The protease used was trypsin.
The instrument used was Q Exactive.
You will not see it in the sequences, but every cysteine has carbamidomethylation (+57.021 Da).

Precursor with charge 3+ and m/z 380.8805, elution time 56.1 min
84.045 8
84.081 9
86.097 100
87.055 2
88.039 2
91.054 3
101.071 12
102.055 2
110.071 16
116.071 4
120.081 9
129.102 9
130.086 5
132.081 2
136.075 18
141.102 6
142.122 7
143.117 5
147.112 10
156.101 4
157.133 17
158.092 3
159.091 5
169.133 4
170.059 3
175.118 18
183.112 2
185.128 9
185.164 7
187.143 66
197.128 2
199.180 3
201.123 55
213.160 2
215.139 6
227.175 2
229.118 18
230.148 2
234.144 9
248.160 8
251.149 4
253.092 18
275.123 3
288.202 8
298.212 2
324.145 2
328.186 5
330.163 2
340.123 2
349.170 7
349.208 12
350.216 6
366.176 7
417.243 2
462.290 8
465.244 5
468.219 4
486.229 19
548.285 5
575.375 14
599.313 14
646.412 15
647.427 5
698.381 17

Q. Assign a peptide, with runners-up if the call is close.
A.
* TIDIVIHDSK (high)

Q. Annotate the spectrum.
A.
* 147.112 = y1
* 234.144 = y2
* 349.170 = y3
* 486.229 = y4
* 599.313 = y5
* 698.381 = y6
* 215.139 = b2
* 330.163 = b3
* 129.102 = y1-H2O
* 130.086 = y1-NH3
* 468.219 = y4-H2O
* 197.128 = b2-H2O
* 187.143 = a2
* 185.164 = internal IV-CO
* 201.123 = internal ID-CO
* 213.160 = internal IV
* 229.118 = internal ID
* 251.149 = internal IH
* 253.092 = internal HD
* 328.186 = internal DIV
* 340.123 = internal HDS
* 350.216 = internal VIH
* 366.176 = internal IHD
* 465.244 = internal VIHD
* 84.081 = immonium K-NH3
* 86.097 = immonium L/I
* 88.039 = immonium D
* 110.071 = immonium H